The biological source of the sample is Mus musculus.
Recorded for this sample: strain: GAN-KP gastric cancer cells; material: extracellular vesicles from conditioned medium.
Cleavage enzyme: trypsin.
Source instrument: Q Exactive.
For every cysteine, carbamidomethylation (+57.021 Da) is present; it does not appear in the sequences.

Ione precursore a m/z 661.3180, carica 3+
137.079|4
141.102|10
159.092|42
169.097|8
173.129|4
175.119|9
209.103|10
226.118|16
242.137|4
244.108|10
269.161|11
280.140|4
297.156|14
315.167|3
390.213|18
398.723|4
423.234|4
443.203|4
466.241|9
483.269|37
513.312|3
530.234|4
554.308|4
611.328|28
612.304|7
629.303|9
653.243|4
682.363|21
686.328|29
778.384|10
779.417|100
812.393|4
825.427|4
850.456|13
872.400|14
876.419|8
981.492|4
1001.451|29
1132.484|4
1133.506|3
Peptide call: HAAYSVGWEMAPAGAPGPGR
Confidence: secure
Chemical formula: C88H128N26O25S
Monoisotopic mass: 1980.9265 Da
Share of listed intensity explained: 86%
Bonds covered: 15 of 19
From protein: Immunoglobulin superfamily member 8 (Igsf8, Q8R366)
Species: Mus musculus
Order taken from the database: H1-A2, P16-G19
Peak labels: y9 = 779.417, imm(W) = 159.092, y5 = 483.269, b7 = 686.328, b9 = 1001.451, y7 = 611.328, y8 = 682.363, y9++ = 390.213, internal PAG = 226.118, internal APAG = 297.156, b8 = 872.400, y10 = 850.456, b2 = 209.103, internal GW = 244.108, internal AP-CO = 141.102, y1 = 175.119, y5-NH3 = 466.241, b6 = 629.303, internal AP = 169.097, y5++ = 242.137, y11 = 981.492, b10 = 1132.484, y6 = 554.308, b4 = 443.203, b3 = 280.140, b5 = 530.234